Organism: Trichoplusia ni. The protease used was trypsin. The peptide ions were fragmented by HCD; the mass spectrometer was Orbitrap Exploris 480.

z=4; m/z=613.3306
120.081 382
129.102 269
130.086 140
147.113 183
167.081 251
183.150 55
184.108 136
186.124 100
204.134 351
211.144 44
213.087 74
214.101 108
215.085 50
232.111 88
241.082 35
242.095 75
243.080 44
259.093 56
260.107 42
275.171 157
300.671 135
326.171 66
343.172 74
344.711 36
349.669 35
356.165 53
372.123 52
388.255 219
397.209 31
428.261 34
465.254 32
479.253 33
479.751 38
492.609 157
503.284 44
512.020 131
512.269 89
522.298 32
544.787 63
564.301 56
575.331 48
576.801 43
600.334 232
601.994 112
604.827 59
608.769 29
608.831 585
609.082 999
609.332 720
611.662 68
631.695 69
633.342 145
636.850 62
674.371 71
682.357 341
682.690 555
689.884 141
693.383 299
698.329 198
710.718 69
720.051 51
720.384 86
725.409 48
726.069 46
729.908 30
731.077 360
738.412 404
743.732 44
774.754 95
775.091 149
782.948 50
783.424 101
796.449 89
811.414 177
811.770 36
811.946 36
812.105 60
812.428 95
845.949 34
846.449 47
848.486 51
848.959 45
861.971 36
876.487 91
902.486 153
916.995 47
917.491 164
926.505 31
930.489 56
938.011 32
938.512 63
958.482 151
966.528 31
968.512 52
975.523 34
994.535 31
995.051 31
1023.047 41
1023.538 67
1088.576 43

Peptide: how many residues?
Length: 21 residues.

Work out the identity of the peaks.
y1+ at 147.11, y2+ at 204.13, y3+ at 275.17, y4+ at 388.26, y5+ at 503.28, y6+ at 600.33, y6++ at 300.67, y10++ at 576.80, y11++ at 633.34, y12++ at 689.88, y13++ at 738.41, y13+++ at 492.61, y14++ at 811.95, y17+++ at 674.37, y18+++ at 693.38, y19+++ at 731.08, y20+++ at 774.75, b2+ at 260.11, b18++ at 1088.58, y1-H2O+ at 129.10, y1-NH3+ at 130.09, y2-H2O+ at 186.12, b2-H2O+ at 242.10, b2-NH3+ at 243.08, b3-NH3+ at 356.17, b6-NH3+ at 698.33, b6-NH3++ at 349.67, b7-NH3+ at 811.41, b8-NH3+ at 958.48, b8-H2O++ at 479.25, b13-H2O++ at 782.95, b14-NH3++ at 848.96, b15-H2O++ at 917.00, b15-NH3++ at 917.49, a2+ at 232.11, precursor-H2O++++ at 608.83, precursor-NH3++++ at 609.08, internal PL-CO at 183.15, internal PL at 211.14, internal PD at 213.09, internal PDL at 326.17, internal GER at 343.17, internal PDLA at 397.21, immonium F at 120.08, b8-H2O++ isotope at 479.75, precursor-NH3++++ isotope at 609.33, y20+++ isotope at 775.09

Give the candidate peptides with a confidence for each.
QMLGERLFPLIQRMHPDLAGK
Confidence: 0.90

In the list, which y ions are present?
y1, y2, y3, y4, y5, y6, y10, y11, y12, y13, y14, y17, y18, y19 and y20.